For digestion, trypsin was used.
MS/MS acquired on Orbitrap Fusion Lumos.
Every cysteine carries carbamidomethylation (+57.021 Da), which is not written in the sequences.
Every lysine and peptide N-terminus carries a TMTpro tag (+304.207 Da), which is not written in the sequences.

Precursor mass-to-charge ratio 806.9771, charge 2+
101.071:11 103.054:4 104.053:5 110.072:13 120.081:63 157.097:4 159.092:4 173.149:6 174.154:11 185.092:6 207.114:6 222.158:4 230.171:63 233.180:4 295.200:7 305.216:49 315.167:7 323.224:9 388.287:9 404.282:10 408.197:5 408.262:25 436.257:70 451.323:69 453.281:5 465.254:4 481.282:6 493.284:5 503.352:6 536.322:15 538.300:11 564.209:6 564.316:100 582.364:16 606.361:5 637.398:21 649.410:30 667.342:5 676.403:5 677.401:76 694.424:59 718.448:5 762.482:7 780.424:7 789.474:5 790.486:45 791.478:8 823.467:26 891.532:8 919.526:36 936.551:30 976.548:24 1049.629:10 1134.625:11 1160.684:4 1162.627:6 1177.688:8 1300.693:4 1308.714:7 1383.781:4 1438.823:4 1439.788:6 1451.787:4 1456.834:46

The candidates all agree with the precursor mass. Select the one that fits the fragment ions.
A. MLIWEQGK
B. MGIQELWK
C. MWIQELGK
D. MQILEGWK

D
Match counts for b and y ions: 4 for A, 8 for B, 4 for C and 14 for D.

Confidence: 99%
Peak annotations:
y1	451.323
y2	637.398
y3	694.424
y4	823.467
y5	936.551
y6	1049.629
y7	1177.688
b1	436.257
b2	564.316
b3	677.401
b4	790.486
b5	919.526
b6	976.548
b7	1162.627
a1	408.262
a2	536.322
a3	649.410
a5	891.532
imm. Q	101.071
imm. M	104.053
imm. W	159.092
intact tag	305.216